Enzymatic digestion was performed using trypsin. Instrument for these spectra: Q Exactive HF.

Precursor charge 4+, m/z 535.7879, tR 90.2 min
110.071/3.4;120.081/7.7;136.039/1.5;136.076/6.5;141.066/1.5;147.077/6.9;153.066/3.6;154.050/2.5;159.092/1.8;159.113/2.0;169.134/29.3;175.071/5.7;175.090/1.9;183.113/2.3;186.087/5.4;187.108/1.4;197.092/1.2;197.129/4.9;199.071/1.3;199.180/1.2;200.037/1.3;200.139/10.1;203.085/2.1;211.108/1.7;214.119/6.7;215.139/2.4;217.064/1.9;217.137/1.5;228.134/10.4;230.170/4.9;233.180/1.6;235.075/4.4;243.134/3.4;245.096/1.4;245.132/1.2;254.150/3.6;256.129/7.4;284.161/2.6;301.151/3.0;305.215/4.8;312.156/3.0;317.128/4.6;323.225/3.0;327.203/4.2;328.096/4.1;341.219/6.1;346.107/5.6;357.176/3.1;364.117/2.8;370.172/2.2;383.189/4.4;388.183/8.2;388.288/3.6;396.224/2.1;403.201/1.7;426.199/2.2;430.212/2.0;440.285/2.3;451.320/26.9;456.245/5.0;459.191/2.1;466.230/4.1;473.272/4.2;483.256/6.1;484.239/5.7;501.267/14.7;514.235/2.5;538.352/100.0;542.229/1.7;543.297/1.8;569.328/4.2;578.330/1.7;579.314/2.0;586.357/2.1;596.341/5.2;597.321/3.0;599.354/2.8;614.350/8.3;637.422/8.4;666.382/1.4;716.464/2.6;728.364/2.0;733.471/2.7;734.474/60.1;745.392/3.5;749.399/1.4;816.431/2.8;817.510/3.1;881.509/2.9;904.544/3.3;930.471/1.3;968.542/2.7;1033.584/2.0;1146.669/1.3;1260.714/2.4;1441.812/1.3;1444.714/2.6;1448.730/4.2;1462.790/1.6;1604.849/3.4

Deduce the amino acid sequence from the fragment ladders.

Neutral precursor mass: 2139.122 Da, from m/z 535.7879 at charge 4+.

y ions, from the C-terminus, starting at water plus a proton (19.018):
y1 451.320: +432.302 = K(+304.21)
y2 538.352: +87.032 = S
y3 637.422: +99.070 = V
y4 734.474: +97.052 = P
y5 881.509: +147.035 = M(+15.99)
y6 968.542: +87.033 = S
Between the last y ion and the whole peptide (MH+): 1171.59 = an open gap

b series | from N-terminus | start H+ (1.007):
b2 175.071: +174.064 = a gap consistent with S + S
b4 388.183: +213.112 = perhaps G + R, or N + V (order unknown)
b5 501.267: +113.084 = L/I
b6 614.350: +113.083 = L/I
b7 745.392: +131.042 = M
b8 816.431: +71.039 = A
b9 930.471: +114.040 = N

Given the precursor mass, the b ion at 930.471 and the y ion at 968.542 break bonds that are 242.12 apart: perhaps E + L/I (order unknown)

The steps fix <174.064><213.112>LLMAN<242.12>SM(ox)PVSK(tmtpro), where a mass stands for residues that they leave open. L = Leu or Ile.

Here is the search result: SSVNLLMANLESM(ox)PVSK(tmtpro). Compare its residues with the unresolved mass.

SS weighs 174.064, for the gap of 174.064.
VN weighs 213.111, for the gap of 213.112.
LE weighs 242.127, for the gap of 242.12.
Peptide mass: 2139.124 Da (calculated).

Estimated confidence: 99%
Annotation: 451.320 y1 +K(tmtpro); 538.352 y2 +S; 637.422 y3 +V; 734.474 y4 +P; 881.509 y5 +M(ox); 968.542 y6 +S; 175.071 b2 +SS; 388.183 b4 +VN; 501.267 b5 +L; 614.350 b6 +L; 745.392 b7 +M; 816.431 b8 +A; 930.471 b9 +N; 716.464 y4-H2O; 817.510 y5-CH4SO; 904.544 y6-CH4SO; 1033.584 y7-CH4SO; 1146.669 y8-CH4SO; 1260.714 y9-CH4SO; 1462.790 y11-CH4SO; 256.129 b3-H2O; 370.172 b4-H2O; 483.256 b5-H2O; 484.239 b5-NH3; 596.341 b6-H2O; 597.321 b6-NH3; 728.364 b7-NH3; 147.077 a2; 473.272 a5; 586.357 a6; 159.113 internal-SV-CO; 169.134 internal-PV-CO; 175.090 internal-MA-CO; 186.087 internal-AN; 187.108 internal-SV; 197.129 internal-PV; 200.139 internal-NL-CO; 203.085 internal-MA; 214.119 internal-VN; 215.139 internal-LE-CO; 217.064 internal-SM(ox)-H2O; 217.137 internal-LM-CO; 228.134 internal-NL; 235.075 internal-SM(ox); 243.134 internal-LE; 245.096 internal-M(ox)P; 245.132 internal-LM; 284.161 internal-PVS; 301.151 internal-SVN; 317.128 internal-MAN; 327.203 internal-VNL; 341.219 internal-NLL; 346.107 internal-ESM(ox)-H2O; 357.176 internal-NLE; 364.117 internal-ESM(ox); 430.212 internal-LMAN; 440.285 internal-VNLL; 305.215 cleaved tag